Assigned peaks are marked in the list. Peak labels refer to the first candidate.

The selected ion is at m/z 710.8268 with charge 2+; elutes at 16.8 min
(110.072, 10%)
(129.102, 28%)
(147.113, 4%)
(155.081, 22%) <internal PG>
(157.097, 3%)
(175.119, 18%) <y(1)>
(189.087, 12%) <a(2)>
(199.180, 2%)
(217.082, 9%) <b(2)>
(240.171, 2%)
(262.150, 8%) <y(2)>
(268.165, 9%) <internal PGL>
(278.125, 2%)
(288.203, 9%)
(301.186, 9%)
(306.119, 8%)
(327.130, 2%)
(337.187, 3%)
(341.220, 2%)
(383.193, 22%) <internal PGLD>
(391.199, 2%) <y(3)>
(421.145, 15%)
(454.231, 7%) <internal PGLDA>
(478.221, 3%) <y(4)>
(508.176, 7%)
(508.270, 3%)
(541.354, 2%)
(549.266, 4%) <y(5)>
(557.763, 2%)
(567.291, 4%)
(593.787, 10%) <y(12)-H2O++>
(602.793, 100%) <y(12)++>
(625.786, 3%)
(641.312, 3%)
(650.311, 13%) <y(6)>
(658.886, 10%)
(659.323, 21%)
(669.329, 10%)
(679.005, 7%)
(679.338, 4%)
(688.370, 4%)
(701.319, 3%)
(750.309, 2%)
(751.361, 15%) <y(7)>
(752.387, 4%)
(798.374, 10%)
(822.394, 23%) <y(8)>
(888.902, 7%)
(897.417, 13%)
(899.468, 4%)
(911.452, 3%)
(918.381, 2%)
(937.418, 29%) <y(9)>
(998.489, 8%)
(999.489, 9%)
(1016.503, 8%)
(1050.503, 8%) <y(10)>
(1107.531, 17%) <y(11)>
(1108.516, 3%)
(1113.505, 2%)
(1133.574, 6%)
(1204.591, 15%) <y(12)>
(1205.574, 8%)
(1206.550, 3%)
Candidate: SEPGLDATTASESR (90%)
PTMs: none; Error: -6.1 ppm; Protein: Inverted formin-2 (INF2, Q27J81); Protein positions: 1032-1045; Observed mass: 1419.639 Da

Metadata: Species: Homo sapiens. Conditions of this sample: run type: fraction series; strain: Hep3B; material: cells; health: hepatocellular carcinoma; method: Q Exactive, data-dependent LC-MS/MS; fraction: fraction 14. The method of fragmentation was HCD.